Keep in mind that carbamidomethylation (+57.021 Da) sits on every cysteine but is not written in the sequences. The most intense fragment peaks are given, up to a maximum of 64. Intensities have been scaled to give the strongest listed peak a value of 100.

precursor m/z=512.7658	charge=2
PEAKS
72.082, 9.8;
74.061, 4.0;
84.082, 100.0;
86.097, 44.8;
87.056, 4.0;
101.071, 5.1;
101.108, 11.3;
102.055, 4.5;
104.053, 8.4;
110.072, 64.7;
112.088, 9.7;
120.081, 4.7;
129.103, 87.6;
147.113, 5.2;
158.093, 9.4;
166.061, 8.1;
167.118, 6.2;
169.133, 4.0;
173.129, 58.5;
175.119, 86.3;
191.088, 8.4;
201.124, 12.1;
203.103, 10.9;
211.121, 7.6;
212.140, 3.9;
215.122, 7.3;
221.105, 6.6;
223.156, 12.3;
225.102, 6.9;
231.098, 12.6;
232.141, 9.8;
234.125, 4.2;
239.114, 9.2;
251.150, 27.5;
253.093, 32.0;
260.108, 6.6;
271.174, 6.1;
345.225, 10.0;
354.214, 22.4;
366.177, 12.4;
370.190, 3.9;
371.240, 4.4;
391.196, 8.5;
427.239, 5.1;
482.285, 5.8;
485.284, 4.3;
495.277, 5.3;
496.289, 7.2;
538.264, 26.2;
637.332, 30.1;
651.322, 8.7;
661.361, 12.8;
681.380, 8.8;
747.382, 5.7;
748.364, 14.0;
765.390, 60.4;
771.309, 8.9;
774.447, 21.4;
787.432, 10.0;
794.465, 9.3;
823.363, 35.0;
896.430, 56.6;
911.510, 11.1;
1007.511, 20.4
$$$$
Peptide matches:
1. KMQVFTDR (99%)
Modifications: none; Theoretical neutral mass: 1023.5172 Da; Precursor mass error: -0.1 ppm; Intensity explained: 40%; Cleavages seen: 6 of 7; Residues whose order the peaks leave open: T6-D7
Ion assignments:
| m/z | ion |
|---|---|
| 72.082 | Imm-V |
| 74.061 | Imm-T |
| 84.082 | Imm-K-NH3 |
| 101.071 | Imm-Q |
| 101.108 | a(1)+ |
| 104.053 | Imm-M |
| 112.088 | Imm-R-NH3 |
| 120.081 | Imm-F |
| 158.093 | y(1)-NH3+ |
| 175.119 | y(1)+ |
| 370.190 | b(3)-H2O+ |
| 391.196 | y(3)+ |
| 538.264 | y(4)+ |
| 637.332 | y(5)+ |
| 747.382 | y(6)-H2O+ |
| 748.364 | y(6)-NH3+ |
| 765.390 | y(6)+ |
| 896.430 | y(7)+ |

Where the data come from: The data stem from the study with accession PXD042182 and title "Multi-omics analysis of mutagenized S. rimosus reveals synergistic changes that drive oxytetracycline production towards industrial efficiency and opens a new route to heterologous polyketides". The sample comes from Streptomyces rimosus subsp. rimosus. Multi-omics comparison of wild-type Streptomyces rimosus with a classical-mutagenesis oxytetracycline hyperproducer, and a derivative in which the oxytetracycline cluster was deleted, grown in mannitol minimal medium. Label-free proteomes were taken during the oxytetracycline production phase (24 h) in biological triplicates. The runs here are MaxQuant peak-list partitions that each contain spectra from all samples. Conditions of this sample: material: cells. The protease used was trypsin. Spectra from Q Exactive HF. Fragment peaks have been charge-reduced to 1+ wherever their charge could be determined.